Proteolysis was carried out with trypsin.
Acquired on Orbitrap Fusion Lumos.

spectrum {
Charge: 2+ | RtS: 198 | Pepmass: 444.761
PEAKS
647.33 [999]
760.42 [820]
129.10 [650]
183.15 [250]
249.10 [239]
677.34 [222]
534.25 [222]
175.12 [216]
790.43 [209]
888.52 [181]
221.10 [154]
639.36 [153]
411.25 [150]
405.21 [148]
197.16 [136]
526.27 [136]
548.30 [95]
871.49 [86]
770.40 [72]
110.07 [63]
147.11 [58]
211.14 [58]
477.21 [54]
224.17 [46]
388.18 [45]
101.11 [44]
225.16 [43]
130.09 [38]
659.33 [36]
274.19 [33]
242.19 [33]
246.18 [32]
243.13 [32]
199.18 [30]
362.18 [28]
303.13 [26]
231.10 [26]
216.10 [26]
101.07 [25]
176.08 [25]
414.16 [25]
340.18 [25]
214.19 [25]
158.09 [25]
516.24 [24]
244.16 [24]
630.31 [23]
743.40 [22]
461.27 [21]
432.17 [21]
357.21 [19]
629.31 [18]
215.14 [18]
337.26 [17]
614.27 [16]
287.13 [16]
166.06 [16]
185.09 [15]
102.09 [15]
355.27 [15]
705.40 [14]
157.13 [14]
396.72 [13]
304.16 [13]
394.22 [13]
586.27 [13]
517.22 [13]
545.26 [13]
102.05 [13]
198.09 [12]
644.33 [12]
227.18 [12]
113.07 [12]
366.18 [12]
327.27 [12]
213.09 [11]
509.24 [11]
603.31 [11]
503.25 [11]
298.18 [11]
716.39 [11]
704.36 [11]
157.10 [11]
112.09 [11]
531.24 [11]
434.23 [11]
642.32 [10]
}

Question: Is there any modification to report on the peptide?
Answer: No reportable modification.

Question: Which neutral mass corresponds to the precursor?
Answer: Evaluating 2 × (m/z − 1.00728) gives 887.507 Da.

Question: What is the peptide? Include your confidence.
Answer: KLLETER
Posterior probability: 99%
Lower-ranked matches: n/a

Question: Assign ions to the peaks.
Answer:
y5	647.33
y6	760.42
y4	534.25
y1	175.12
prec	888.52
y3	405.21
b2-18	224.17
y3-17	388.18
a1	101.11
b2-17	225.16
b2	242.19
int(LE)	243.13
int(LL-28)	199.18
int(ET)	231.10
a2	214.19
y1-17	158.09
y4-18	516.24
y5-17	630.31
y6-17	743.40
int(LE-28)	215.14
b3-18	337.26
y2-17	287.13
b3	355.27
y2	304.16
y4-17	517.22
immonium E	102.05
int(LL)	227.18
a3	327.27
int(ET-18)	213.09
immonium R-17	112.09

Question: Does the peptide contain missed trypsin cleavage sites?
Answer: The count is 1, after K1.

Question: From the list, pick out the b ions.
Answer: b2 and b3.

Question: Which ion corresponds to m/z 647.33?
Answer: The peak at m/z 647.33 is assigned to y5, which represents the last 5 residues (LETER), charge 1+.

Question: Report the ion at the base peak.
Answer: The peak at m/z 647.33 is the ion y5, which here means the last 5 residues (LETER), charge 1+.